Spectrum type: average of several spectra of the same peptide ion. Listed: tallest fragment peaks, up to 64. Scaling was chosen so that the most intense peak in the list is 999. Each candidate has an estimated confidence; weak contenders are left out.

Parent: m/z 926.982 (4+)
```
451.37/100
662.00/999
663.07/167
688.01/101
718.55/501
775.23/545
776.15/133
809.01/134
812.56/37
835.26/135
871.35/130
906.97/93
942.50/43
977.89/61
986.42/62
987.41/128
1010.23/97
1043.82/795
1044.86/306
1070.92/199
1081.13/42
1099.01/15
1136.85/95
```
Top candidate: [iTRAQ8plex]-ATSNIC[Carbamidomethyl]TAQALLANMTAMYAVYHGPEGLK[iTRAQ8plex] 60%; something else 40%
Labelled peaks:
y1: 451.37
b10 2+: 662.00
y10 2+: 688.01
b11 2+: 718.55
b12 2+: 775.23
y12 2+: 835.26
y15 2+: 986.42
b17-H2O 2+ or y25 3+: 1010.23
y16 2+: 1043.82

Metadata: Sample organism: Arabidopsis thaliana. Fragmented using CID. Fragment tolerance: 0.5 m/z.